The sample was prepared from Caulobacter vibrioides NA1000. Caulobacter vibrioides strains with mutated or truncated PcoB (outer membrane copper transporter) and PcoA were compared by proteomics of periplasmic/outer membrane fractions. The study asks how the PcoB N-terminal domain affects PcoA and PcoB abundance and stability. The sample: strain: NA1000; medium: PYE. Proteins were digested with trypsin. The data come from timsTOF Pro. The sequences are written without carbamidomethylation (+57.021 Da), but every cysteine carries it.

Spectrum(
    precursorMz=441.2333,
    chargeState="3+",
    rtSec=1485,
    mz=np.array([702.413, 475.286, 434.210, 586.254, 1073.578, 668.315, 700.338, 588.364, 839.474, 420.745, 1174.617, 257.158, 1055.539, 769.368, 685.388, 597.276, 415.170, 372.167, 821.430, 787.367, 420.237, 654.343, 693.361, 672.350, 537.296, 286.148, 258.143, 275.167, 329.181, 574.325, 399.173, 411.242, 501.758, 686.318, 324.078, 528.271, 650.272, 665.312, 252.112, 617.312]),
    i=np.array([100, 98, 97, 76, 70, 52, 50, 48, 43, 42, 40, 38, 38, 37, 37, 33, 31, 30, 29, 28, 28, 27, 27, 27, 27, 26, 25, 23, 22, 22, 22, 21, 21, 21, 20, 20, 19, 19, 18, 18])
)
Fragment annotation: y2 = 275.167, y4 = 475.286, y5 = 588.364, y6 = 702.413, y7 = 839.474, y7^2+ = 420.237, y9 = 1073.578, y9^2+ = 537.296, y10 = 1174.617, y2-H2O = 257.158, y2-NH3 = 258.143, y6-NH3 = 685.388, y7-H2O^2+ = 411.242, int SLQ = 329.181, int AYH = 372.167, int YHN = 415.170
Putative peptide: FTAYHNISLQK - low; FTAYHNLSLQK - low
The I/L forms fit the peaks equally well.